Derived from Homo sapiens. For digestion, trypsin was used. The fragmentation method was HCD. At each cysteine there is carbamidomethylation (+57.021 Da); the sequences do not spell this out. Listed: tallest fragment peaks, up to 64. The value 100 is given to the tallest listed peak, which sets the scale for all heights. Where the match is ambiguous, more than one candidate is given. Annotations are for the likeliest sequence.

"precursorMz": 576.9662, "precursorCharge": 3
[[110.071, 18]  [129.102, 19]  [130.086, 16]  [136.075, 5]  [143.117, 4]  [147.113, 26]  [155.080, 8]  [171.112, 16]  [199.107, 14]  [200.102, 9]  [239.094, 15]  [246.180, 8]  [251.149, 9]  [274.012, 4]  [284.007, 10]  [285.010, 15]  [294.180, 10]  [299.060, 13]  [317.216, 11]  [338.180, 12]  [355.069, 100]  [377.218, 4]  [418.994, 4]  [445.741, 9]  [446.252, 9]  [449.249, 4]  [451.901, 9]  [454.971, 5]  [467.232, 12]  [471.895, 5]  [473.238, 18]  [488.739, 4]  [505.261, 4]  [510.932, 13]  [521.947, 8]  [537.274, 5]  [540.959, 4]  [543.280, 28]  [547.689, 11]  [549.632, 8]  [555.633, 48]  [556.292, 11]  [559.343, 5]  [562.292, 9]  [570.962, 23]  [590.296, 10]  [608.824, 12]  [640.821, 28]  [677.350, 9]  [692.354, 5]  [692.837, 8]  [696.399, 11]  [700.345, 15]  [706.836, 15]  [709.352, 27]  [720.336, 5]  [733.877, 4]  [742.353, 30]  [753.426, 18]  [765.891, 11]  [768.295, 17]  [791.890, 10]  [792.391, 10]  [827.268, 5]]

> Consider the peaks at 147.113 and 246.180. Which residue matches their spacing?
The interval measures 99.067 and matches valine (V), residue mass 99.068.

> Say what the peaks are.
555.633  parent-CH4SO+++
742.353  b14++
640.821  y12++
543.280  y15+++
709.352  y13++
147.113  y1
570.962  parent-H2O+++
129.102  y1-H2O
110.071  immonium H
473.238  y13+++
753.426  y7
171.112  a2
130.086  y1-NH3
706.836  b13++
700.345  y13-H2O++
199.107  b2
510.932  y14+++
608.824  y12-CH4SO++
765.891  y14++
317.216  y3
696.399  y6
792.391  b15++ 13C
294.180  b3-H2O
590.296  y11++
791.890  b15++
445.741  y8++
677.350  y13-CH4SO++
446.252  y4
251.149  internal LH
246.180  y2
559.343  y5
377.218  y7++
449.249  b4
488.739  b9++

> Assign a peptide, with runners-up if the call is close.
TPLHTAAM[Oxidation]HGHLEAVK
Est. probability: 0.99